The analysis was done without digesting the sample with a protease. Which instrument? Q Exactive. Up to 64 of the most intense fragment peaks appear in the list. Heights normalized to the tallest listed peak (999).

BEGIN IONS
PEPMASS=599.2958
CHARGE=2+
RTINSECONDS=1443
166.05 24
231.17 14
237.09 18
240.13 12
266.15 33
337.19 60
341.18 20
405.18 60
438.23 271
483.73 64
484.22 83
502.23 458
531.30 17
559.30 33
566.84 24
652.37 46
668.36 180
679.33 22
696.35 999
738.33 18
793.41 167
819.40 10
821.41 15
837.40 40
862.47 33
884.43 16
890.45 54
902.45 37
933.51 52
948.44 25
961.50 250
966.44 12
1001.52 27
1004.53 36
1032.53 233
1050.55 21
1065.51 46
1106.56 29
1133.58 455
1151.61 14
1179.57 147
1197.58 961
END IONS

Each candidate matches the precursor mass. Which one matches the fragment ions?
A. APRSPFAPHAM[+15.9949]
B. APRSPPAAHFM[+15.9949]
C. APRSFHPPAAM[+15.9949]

(C)
Match counts for b and y ions: 4 for A, 2 for B and 9 for C.

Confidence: very high, 99%
Assigned peaks: 166.05 -> y1, 237.09 -> y2, 240.13 -> internal PAA, 266.15 -> internal PPA, 337.19 -> internal PPAA, 341.18 -> y4-CH4SO, 405.18 -> y4, 438.23 -> y5-CH4SO, 502.23 -> y5, 531.30 -> a5, 559.30 -> b5, 668.36 -> a6, 679.33 -> b6-NH3, 696.35 -> b6, 793.41 -> b7, 933.51 -> a9, 961.50 -> b9, 1032.53 -> b10, 1197.58 -> precursor